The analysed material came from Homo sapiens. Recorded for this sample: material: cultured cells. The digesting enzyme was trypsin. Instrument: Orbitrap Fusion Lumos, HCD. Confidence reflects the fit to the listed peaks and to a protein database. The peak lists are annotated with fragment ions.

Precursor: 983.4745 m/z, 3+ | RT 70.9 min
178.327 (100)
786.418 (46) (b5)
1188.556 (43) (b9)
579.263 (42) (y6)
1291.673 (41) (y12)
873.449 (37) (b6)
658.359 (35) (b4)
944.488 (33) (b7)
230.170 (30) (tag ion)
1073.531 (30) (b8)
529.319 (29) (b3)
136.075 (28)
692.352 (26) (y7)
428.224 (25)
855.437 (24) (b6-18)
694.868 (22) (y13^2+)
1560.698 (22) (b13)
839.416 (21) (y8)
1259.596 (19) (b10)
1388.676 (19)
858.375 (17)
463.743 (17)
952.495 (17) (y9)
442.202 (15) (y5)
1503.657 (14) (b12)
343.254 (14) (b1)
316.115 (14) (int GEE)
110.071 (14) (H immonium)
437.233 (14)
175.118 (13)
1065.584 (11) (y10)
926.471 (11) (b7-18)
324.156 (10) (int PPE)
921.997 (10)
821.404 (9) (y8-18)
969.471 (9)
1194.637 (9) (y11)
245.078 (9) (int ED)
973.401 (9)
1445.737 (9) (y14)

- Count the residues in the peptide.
  26 residues long.

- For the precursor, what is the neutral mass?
  First m/z − 1.00728, then × 3: 2947.402 Da.

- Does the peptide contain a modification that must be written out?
  Yes. Mods: a TMT 6/10/11-plex tag on the N-terminus.

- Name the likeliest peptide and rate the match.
  [+229.1629]-IGEEQSAEDAEDGPPELLFIHGGHTA
Reliability: high, 99%